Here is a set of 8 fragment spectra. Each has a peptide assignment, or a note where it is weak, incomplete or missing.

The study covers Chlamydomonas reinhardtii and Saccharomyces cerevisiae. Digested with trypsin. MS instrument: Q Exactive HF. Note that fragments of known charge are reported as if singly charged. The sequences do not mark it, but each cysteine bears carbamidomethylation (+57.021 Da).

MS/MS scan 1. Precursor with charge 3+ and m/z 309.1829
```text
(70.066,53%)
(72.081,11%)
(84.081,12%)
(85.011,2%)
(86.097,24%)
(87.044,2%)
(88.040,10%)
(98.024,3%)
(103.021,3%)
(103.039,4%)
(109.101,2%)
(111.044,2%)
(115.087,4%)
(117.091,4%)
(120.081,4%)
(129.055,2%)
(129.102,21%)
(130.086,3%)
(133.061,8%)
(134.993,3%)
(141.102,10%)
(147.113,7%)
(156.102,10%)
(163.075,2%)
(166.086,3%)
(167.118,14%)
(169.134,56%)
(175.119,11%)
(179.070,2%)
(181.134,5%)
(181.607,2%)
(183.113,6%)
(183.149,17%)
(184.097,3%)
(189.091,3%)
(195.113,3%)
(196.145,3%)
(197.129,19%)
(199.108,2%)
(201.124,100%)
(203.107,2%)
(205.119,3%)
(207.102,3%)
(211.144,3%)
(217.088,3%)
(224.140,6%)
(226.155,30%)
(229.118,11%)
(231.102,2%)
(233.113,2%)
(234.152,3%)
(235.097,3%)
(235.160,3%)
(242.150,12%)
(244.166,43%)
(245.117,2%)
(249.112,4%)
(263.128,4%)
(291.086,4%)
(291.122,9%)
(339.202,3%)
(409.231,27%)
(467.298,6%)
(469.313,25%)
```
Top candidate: VEDLPKPK, probability 95%
Formula: C42H72N10O13; Error: -1.3 ppm; Cleavages seen: 4 of 7; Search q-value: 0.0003; Stretches of unproven order: V1-E2, D3-L4, P5-K6
Peaks accounted for:
```text
(70.066,53%) "imm P"
(72.081,11%) "imm V"
(84.081,12%) "imm K-NH3"
(85.011,2%) "n/a"
(86.097,24%) "imm L/I"
(87.044,2%) "n/a"
(88.040,10%) "imm D"
(98.024,3%) "n/a"
(103.021,3%) "n/a"
(103.039,4%) "n/a"
(109.101,2%) "n/a"
(111.044,2%) "n/a"
(115.087,4%) "n/a"
(117.091,4%) "n/a"
(120.081,4%) "n/a"
(129.055,2%) "n/a"
(129.102,21%) "y1-H2O"
(130.086,3%) "y1-NH3"
(133.061,8%) "n/a"
(134.993,3%) "n/a"
(141.102,10%) "n/a"
(147.113,7%) "y1"
(156.102,10%) "n/a"
(163.075,2%) "n/a"
(166.086,3%) "n/a"
(167.118,14%) "n/a"
(169.134,56%) "n/a"
(175.119,11%) "n/a"
(179.070,2%) "n/a"
(181.134,5%) "n/a"
(181.607,2%) "n/a"
(183.113,6%) "n/a"
(183.149,17%) "int LP-CO"
(184.097,3%) "n/a"
(189.091,3%) "n/a"
(195.113,3%) "n/a"
(196.145,3%) "n/a"
(197.129,19%) "n/a"
(199.108,2%) "n/a"
(201.124,100%) "a2"
(203.107,2%) "n/a"
(205.119,3%) "n/a"
(207.102,3%) "n/a"
(211.144,3%) "int LP"
(217.088,3%) "n/a"
(224.140,6%) "n/a"
(226.155,30%) "y2-H2O"
(229.118,11%) "b2"
(231.102,2%) "n/a"
(233.113,2%) "n/a"
(234.152,3%) "n/a"
(235.097,3%) "n/a"
(235.160,3%) "y4^2"
(242.150,12%) "n/a"
(244.166,43%) "y2"
(245.117,2%) "n/a"
(249.112,4%) "n/a"
(263.128,4%) "n/a"
(291.086,4%) "n/a"
(291.122,9%) "n/a"
(339.202,3%) "n/a"
(409.231,27%) "n/a"
(467.298,6%) "n/a"
(469.313,25%) "y4"
```

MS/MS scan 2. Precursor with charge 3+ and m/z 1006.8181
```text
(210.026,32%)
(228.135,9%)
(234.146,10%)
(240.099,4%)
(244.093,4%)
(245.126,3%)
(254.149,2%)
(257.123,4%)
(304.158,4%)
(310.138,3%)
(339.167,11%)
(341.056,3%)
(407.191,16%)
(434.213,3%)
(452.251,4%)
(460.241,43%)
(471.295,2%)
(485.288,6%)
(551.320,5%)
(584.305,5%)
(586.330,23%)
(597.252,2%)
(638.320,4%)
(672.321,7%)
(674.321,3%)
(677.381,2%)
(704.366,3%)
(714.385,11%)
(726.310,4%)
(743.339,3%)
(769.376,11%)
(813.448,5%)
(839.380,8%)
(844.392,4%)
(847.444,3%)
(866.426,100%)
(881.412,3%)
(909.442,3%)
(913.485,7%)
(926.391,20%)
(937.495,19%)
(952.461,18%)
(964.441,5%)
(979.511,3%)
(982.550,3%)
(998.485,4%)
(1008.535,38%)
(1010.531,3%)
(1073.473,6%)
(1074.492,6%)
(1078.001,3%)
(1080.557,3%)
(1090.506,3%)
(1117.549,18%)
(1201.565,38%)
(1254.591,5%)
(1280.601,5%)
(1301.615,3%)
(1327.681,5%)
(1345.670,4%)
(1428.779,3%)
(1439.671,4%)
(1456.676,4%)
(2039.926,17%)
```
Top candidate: [Acetyl]-MDPTRAPDFKPPSADEELIPPPDPESK, probability 90%
Formula: C133H204N32O46S; Error: -0.1 ppm; Cleavages seen: 9 of 26; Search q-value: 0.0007; Stretches of unproven order: M1-D8, P11-L18, P22-D23, P24-E25, S26-K27
Peaks accounted for:
```text
(210.026,32%) "n/a"
(228.135,9%) "n/a"
(234.146,10%) "y2"
(240.099,4%) "n/a"
(244.093,4%) "n/a"
(245.126,3%) "n/a"
(254.149,2%) "n/a"
(257.123,4%) "n/a"
(304.158,4%) "n/a"
(310.138,3%) "int PPD"
(339.167,11%) "n/a"
(341.056,3%) "n/a"
(407.191,16%) "int PPPD"
(434.213,3%) "n/a"
(452.251,4%) "n/a"
(460.241,43%) "y4"
(471.295,2%) "n/a"
(485.288,6%) "n/a"
(551.320,5%) "n/a"
(584.305,5%) "n/a"
(586.330,23%) "n/a"
(597.252,2%) "int PPSADE"
(638.320,4%) "n/a"
(672.321,7%) "y6"
(674.321,3%) "n/a"
(677.381,2%) "n/a"
(704.366,3%) "n/a"
(714.385,11%) "n/a"
(726.310,4%) "n/a"
(743.339,3%) "n/a"
(769.376,11%) "y7"
(813.448,5%) "n/a"
(839.380,8%) "n/a"
(844.392,4%) "n/a"
(847.444,3%) "n/a"
(866.426,100%) "y8"
(881.412,3%) "n/a"
(909.442,3%) "y17^2"
(913.485,7%) "n/a"
(926.391,20%) "b8"
(937.495,19%) "n/a"
(952.461,18%) "n/a"
(964.441,5%) "n/a"
(979.511,3%) "y9"
(982.550,3%) "n/a"
(998.485,4%) "n/a"
(1008.535,38%) "n/a"
(1010.531,3%) "n/a"
(1073.473,6%) "b9"
(1074.492,6%) "n/a"
(1078.001,3%) "n/a"
(1080.557,3%) "n/a"
(1090.506,3%) "n/a"
(1117.549,18%) "n/a"
(1201.565,38%) "b10"
(1254.591,5%) "n/a"
(1280.601,5%) "b11-H2O"
(1301.615,3%) "n/a"
(1327.681,5%) "n/a"
(1345.670,4%) "n/a"
(1428.779,3%) "n/a"
(1439.671,4%) "n/a"
(1456.676,4%) "n/a"
(2039.926,17%) "b18"
```

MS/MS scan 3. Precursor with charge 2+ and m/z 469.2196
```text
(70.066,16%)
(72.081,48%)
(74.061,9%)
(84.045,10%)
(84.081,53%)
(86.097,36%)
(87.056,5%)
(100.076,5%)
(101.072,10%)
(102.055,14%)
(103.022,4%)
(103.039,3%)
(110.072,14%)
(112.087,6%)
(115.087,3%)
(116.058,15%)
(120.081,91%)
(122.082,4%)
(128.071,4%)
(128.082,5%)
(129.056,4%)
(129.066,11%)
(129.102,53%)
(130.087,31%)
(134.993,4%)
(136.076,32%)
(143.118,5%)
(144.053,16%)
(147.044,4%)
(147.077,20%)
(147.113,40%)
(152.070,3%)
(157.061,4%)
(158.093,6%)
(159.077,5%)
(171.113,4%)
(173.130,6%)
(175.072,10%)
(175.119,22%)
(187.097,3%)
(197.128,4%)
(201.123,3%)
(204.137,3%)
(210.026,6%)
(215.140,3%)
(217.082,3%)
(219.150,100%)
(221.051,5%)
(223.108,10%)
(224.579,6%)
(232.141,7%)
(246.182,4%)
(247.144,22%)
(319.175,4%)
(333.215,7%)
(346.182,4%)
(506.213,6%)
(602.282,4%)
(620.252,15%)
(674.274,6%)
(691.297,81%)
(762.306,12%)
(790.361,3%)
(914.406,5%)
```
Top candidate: FVANCNGR, probability 99%
Formula: C38H60N14O12S; Error: +1.1 ppm; Cleavages seen: 7 of 7; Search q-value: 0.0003; Stretches of unproven order: none
Peaks accounted for:
```text
(70.066,16%) "n/a"
(72.081,48%) "imm V"
(74.061,9%) "n/a"
(84.045,10%) "n/a"
(84.081,53%) "n/a"
(86.097,36%) "n/a"
(87.056,5%) "imm N"
(100.076,5%) "n/a"
(101.072,10%) "n/a"
(102.055,14%) "n/a"
(103.022,4%) "n/a"
(103.039,3%) "n/a"
(110.072,14%) "n/a"
(112.087,6%) "imm R-NH3"
(115.087,3%) "n/a"
(116.058,15%) "n/a"
(120.081,91%) "imm F"
(122.082,4%) "n/a"
(128.071,4%) "n/a"
(128.082,5%) "n/a"
(129.056,4%) "n/a"
(129.066,11%) "n/a"
(129.102,53%) "n/a"
(130.087,31%) "n/a"
(134.993,4%) "n/a"
(136.076,32%) "n/a"
(143.118,5%) "int VA-CO"
(144.053,16%) "n/a"
(147.044,4%) "n/a"
(147.077,20%) "n/a"
(147.113,40%) "n/a"
(152.070,3%) "n/a"
(157.061,4%) "n/a"
(158.093,6%) "y1-NH3"
(159.077,5%) "n/a"
(171.113,4%) "int VA"
(173.130,6%) "n/a"
(175.072,10%) "n/a"
(175.119,22%) "y1"
(187.097,3%) "n/a"
(197.128,4%) "n/a"
(201.123,3%) "n/a"
(204.137,3%) "n/a"
(210.026,6%) "n/a"
(215.140,3%) "n/a"
(217.082,3%) "n/a"
(219.150,100%) "a2"
(221.051,5%) "n/a"
(223.108,10%) "n/a"
(224.579,6%) "n/a"
(232.141,7%) "y2"
(246.182,4%) "n/a"
(247.144,22%) "b2"
(319.175,4%) "n/a"
(333.215,7%) "n/a"
(346.182,4%) "y3"
(506.213,6%) "y4"
(602.282,4%) "n/a"
(620.252,15%) "y5"
(674.274,6%) "y6-NH3"
(691.297,81%) "y6"
(762.306,12%) "n/a"
(790.361,3%) "y7"
(914.406,5%) "n/a"
```

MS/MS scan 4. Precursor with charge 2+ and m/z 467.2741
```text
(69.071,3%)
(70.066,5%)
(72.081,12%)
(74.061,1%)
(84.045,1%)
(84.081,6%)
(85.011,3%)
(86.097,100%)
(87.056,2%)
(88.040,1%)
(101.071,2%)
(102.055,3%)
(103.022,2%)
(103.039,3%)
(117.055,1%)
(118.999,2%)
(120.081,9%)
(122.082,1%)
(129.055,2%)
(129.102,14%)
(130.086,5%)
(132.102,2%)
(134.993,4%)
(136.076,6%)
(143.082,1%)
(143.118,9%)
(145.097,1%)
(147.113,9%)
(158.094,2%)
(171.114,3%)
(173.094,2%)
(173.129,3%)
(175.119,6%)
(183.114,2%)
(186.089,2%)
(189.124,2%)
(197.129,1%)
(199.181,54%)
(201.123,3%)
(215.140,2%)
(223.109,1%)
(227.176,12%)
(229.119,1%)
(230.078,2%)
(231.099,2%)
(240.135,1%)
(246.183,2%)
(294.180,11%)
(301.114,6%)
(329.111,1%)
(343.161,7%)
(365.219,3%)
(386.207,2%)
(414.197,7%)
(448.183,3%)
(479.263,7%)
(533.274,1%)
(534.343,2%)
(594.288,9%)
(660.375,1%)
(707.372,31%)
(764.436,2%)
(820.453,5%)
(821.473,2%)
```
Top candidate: IIIDNAFK, probability 99%
Formula: C44H72N10O12; Error: +0.6 ppm; Cleavages seen: 7 of 7; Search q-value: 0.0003; Stretches of unproven order: none
Peaks accounted for:
```text
(69.071,3%) "n/a"
(70.066,5%) "n/a"
(72.081,12%) "n/a"
(74.061,1%) "n/a"
(84.045,1%) "n/a"
(84.081,6%) "imm K-NH3"
(85.011,3%) "n/a"
(86.097,100%) "imm L/I"
(87.056,2%) "imm N"
(88.040,1%) "imm D"
(101.071,2%) "n/a"
(102.055,3%) "n/a"
(103.022,2%) "n/a"
(103.039,3%) "n/a"
(117.055,1%) "n/a"
(118.999,2%) "n/a"
(120.081,9%) "imm F"
(122.082,1%) "n/a"
(129.055,2%) "n/a"
(129.102,14%) "y1-H2O"
(130.086,5%) "y1-NH3"
(132.102,2%) "n/a"
(134.993,4%) "n/a"
(136.076,6%) "n/a"
(143.082,1%) "n/a"
(143.118,9%) "n/a"
(145.097,1%) "n/a"
(147.113,9%) "y1"
(158.094,2%) "int NA-CO"
(171.114,3%) "n/a"
(173.094,2%) "n/a"
(173.129,3%) "n/a"
(175.119,6%) "n/a"
(183.114,2%) "n/a"
(186.089,2%) "int NA"
(189.124,2%) "n/a"
(197.129,1%) "n/a"
(199.181,54%) "a2"
(201.123,3%) "int ID-CO"
(215.140,2%) "n/a"
(223.109,1%) "n/a"
(227.176,12%) "b2"
(229.119,1%) "int ID"
(230.078,2%) "int DN"
(231.099,2%) "n/a"
(240.135,1%) "y4^2"
(246.183,2%) "n/a"
(294.180,11%) "y2"
(301.114,6%) "int DNA"
(329.111,1%) "n/a"
(343.161,7%) "int IDN"
(365.219,3%) "y3"
(386.207,2%) "n/a"
(414.197,7%) "int IDNA"
(448.183,3%) "int DNAF"
(479.263,7%) "y4"
(533.274,1%) "n/a"
(534.343,2%) "n/a"
(594.288,9%) "y5"
(660.375,1%) "n/a"
(707.372,31%) "y6"
(764.436,2%) "n/a"
(820.453,5%) "y7"
(821.473,2%) "n/a"
```

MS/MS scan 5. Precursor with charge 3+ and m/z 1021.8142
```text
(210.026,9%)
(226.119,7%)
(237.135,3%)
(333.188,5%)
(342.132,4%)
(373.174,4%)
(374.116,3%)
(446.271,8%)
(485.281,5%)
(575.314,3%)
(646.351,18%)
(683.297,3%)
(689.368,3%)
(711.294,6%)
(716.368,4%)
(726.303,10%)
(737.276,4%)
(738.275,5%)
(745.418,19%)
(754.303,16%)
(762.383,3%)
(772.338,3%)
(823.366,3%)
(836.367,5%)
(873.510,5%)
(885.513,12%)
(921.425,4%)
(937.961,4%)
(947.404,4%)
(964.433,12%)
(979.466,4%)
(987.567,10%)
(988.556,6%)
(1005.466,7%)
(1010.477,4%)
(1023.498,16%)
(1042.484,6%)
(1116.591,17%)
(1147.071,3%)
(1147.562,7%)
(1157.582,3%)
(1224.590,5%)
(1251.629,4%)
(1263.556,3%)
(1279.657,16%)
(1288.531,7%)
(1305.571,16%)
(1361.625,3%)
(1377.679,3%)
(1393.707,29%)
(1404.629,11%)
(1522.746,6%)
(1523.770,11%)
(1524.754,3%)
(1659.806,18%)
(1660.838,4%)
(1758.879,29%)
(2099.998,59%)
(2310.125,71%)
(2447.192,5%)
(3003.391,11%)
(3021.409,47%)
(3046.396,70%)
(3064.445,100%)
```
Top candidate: unidentified

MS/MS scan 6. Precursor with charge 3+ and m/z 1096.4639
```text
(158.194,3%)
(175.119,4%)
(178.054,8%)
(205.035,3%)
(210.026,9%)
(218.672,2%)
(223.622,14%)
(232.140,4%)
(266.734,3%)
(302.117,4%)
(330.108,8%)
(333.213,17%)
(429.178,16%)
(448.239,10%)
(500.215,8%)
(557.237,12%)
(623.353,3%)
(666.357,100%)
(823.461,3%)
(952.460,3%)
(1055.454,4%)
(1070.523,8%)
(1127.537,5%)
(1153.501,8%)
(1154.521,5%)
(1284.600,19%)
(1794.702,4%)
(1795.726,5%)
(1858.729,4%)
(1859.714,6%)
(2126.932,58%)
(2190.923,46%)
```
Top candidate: none found

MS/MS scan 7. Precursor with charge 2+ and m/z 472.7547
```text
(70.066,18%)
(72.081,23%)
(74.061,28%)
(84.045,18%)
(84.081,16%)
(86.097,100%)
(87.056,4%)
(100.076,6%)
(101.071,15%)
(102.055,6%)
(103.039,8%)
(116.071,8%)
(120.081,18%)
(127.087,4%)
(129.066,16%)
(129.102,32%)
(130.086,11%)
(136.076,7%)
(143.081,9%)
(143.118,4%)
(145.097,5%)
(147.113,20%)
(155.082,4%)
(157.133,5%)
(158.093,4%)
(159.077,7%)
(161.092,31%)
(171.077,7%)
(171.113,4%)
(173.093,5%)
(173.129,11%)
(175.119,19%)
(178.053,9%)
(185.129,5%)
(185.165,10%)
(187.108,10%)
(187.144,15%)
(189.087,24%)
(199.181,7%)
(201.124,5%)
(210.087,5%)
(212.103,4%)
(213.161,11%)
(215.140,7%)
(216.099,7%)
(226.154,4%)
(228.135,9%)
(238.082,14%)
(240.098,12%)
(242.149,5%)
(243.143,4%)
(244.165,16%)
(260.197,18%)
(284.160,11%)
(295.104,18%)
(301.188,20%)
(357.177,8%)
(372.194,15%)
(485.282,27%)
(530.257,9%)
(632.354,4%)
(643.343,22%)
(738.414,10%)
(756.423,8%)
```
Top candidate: none found

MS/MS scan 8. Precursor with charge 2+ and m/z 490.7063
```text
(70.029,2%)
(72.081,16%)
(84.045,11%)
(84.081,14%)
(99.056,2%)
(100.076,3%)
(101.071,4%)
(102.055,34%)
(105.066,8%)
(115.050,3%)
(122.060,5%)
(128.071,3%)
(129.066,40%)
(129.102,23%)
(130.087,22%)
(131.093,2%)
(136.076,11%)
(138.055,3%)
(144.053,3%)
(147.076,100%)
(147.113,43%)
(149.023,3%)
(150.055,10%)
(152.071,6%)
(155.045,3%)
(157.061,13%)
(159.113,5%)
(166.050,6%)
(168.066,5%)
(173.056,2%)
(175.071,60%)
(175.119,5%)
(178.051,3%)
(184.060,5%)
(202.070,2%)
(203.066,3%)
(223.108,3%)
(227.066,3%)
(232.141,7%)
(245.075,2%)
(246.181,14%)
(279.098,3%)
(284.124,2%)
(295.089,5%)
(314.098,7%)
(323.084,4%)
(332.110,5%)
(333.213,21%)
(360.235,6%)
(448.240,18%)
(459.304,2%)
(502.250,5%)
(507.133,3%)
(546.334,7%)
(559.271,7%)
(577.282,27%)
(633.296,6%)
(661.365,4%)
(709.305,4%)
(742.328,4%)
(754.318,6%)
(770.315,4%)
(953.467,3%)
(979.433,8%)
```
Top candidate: unidentified